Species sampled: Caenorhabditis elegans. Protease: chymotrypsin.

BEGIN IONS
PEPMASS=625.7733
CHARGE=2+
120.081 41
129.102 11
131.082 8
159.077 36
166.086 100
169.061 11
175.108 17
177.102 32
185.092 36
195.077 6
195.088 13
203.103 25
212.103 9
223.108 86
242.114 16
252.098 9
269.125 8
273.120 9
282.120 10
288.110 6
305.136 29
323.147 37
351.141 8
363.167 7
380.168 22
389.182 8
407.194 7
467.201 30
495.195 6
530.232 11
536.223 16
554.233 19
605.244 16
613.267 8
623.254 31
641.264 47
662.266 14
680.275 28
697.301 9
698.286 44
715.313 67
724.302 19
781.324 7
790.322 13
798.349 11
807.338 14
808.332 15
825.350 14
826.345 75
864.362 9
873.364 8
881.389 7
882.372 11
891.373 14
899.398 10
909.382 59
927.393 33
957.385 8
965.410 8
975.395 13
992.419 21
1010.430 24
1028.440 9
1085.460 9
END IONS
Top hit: GQHGSSSGQTTGF (secure, 99%)
Mods: none
Elemental formula: C50H75N17O21
Cleavages seen: 10 of 12
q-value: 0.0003
Protein: Filaggrin-2 (FLG2, Q5D862)
Protein positions: 1013-1025
Order taken from the database: G1-H3
Annotated peaks: 166.09 = y1 +F | 223.11 = y2 +G | 323.15 = b3 +GQH | 380.17 = b4 +G | 467.20 = b5 +S | 554.23 = b6 +S | 641.26 = b7 +S | 698.29 = b8 +G | 826.35 = b9 +Q | 927.39 = b10 +T | 1028.44 = b11 +T | 1085.46 = b12 +G | 407.19 = y4-H2O | 169.06 = b2-NH3 | 305.14 = b3-H2O | 536.22 = b6-H2O | 623.25 = b7-H2O | 680.28 = b8-H2O | 808.33 = b9-H2O | 909.38 = b10-H2O | 1010.43 = b11-H2O | 613.27 = a7 | 798.35 = a9 | 899.40 = a10 | 131.08 = internal TG-CO | 159.08 = internal TG | 175.11 = internal TT-CO | 185.09 = internal TT-H2O | 195.09 = internal HG | 203.10 = internal TT | 273.12 = internal SGQ | 282.12 = internal HGS | 120.08 = immonium F